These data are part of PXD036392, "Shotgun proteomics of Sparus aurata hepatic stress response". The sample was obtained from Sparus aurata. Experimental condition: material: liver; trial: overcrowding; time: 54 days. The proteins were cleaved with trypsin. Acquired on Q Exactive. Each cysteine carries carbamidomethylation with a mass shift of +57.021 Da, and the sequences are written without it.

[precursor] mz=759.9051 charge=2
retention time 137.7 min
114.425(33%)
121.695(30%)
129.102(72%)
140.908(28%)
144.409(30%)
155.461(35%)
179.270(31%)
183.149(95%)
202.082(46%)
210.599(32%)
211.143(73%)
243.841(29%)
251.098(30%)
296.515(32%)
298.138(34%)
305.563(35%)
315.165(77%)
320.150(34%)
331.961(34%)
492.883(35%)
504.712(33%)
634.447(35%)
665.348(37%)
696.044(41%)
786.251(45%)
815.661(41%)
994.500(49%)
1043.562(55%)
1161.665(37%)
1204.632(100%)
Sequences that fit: {"NSLPLLDTFIEEK": "good, 90%"}
Modified residues: none | Theoretical neutral mass: 1517.7977 Da | Precursor error: -1.4 ppm | Bonds covered: 4 of 12 | Protein: Zgc:136439 (zgc:136439, A0A671V241) | Organism: Sparus aurata | Neutral mass: 1517.796 Da | Order taken from the database: N1-S2, P4-L5, L6-T8, F9-K13
Labelled peaks:
ion	m/z
y5	665.348
y8 +LDT	994.500
y10 +PL	1204.632
b2 +NS	202.082
b3 +L	315.165
y1-H2O	129.102
b3-NH3	298.138